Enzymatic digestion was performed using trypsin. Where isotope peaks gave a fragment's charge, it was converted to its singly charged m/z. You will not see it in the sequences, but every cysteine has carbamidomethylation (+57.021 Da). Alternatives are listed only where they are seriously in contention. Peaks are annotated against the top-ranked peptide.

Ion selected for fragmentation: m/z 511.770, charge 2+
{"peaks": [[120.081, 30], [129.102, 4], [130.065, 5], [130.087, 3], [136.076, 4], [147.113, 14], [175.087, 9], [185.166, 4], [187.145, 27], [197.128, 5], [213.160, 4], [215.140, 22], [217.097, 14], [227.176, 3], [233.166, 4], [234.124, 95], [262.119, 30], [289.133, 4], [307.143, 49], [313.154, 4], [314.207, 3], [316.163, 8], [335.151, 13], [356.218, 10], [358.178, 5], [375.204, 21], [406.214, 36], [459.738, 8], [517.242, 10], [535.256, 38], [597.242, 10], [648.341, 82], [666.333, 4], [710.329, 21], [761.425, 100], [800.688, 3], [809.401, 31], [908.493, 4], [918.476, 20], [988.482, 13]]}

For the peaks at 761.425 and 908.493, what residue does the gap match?
Gap 147.068: phenylalanine (F), residue mass 147.068.

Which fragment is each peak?
y1: 147.113
y2: 307.143
y3: 406.214
y4: 535.256
y5: 648.341
y6: 761.425
y7: 908.493
b2: 262.119
b3: 375.204
y1-H2O: 129.102
y1-NH3: 130.087
y2-H2O: 289.133
y4-H2O: 517.242
y5-NH3²⁺: 316.163
b3-NH3: 358.178
a2: 234.124
int. LL: 227.176
int. LLE: 356.218
imm F: 120.081

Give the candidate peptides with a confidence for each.
NFLLEVCK (confidence 0.99)

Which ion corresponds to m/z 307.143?
m/z 307.143 is identified as y2, representing the last 2 residues (CK), charge 1+.

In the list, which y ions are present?
y1, y2, y3, y4, y5, y6 and y7.

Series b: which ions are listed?
b2 and b3.